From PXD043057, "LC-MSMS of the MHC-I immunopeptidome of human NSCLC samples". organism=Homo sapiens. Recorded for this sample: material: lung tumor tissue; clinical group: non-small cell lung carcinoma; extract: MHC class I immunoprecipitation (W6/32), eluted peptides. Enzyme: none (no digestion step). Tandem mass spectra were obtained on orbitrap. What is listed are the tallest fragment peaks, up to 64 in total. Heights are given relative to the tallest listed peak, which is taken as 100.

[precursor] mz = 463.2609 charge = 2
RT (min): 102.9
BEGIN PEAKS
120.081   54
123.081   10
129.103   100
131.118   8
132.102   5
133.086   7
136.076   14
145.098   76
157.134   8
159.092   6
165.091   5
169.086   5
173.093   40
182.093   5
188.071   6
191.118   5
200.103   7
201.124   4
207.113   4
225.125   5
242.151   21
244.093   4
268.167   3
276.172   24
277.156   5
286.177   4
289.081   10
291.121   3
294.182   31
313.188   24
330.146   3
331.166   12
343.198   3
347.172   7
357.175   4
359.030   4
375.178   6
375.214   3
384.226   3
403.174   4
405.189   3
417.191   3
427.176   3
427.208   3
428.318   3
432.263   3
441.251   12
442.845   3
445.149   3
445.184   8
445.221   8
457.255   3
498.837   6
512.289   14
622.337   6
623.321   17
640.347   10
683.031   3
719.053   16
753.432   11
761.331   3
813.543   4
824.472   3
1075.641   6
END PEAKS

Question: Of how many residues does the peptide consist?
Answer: Peptide length = 8 residues.

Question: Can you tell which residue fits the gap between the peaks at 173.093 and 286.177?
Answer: The spacing comes out at 113.084. That corresponds to leucine or isoleucine (L/I), residue mass 113.084.

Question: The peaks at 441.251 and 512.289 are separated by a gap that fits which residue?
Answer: Taking the difference yields 71.038, in agreement with alanine (A), residue mass 71.037.

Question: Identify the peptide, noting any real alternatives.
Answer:
- TALQAFKF (0.99)

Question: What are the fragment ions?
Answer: 120.081 -> imm F; 145.098 -> a2; 173.093 -> b2; 268.167 -> b3-H2O; 276.172 -> y2-H2O; 277.156 -> y2-NH3; 286.177 -> b3; 294.182 -> y2; 313.188 -> internal-ALQ; 347.172 -> internal-QAF; 384.226 -> internal-ALQA; 441.251 -> y3; 512.289 -> y4; 623.321 -> y5-NH3; 640.347 -> y5; 753.432 -> y6; 824.472 -> y7

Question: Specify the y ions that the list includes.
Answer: y2, y3, y4, y5, y6 and y7.